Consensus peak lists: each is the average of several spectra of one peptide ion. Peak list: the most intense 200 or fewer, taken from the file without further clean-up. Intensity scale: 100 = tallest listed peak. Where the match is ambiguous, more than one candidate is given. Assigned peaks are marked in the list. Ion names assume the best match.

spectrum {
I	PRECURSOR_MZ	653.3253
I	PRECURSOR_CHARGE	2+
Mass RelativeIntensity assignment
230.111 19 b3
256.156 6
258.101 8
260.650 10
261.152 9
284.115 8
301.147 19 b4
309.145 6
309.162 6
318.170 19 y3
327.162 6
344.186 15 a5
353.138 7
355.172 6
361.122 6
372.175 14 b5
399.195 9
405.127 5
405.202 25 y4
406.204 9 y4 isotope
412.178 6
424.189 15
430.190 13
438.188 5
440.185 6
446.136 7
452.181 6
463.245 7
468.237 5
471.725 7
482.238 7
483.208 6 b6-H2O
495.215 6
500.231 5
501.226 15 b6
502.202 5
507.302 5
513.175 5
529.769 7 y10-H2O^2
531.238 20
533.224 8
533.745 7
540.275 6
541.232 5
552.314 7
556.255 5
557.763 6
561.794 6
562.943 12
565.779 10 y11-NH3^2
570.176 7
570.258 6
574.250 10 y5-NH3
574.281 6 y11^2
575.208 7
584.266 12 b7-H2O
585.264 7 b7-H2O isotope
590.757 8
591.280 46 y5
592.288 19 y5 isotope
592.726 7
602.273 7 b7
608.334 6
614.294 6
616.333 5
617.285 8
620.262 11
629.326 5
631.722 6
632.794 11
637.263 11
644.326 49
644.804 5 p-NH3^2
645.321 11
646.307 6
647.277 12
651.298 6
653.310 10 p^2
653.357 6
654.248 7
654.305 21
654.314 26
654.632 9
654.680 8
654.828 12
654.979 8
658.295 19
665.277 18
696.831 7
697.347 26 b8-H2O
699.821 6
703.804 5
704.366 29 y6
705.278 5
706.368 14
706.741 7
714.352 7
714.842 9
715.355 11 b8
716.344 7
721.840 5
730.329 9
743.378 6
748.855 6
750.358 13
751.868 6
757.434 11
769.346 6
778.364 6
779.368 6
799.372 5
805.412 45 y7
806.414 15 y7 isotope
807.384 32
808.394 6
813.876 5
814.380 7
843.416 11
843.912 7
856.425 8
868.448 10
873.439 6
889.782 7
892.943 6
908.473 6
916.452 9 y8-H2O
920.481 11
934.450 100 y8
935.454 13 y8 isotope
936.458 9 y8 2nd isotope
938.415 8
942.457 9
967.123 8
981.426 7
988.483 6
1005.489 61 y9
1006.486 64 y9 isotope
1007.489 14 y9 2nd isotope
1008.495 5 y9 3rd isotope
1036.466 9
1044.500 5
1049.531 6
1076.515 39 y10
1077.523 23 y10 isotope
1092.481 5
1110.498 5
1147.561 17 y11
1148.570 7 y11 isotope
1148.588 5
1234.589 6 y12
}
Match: ASAAAETLWSGNK
Confidence in the match: 0.99
Molecular formula: C56H88N16O20; Calculated monoisotopic mass: 1304.6361 Da; Intensity explained: 45%; Residues the ladder does not order: G11-K13

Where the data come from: Organism: Zea mays. Method used for fragmentation: CID.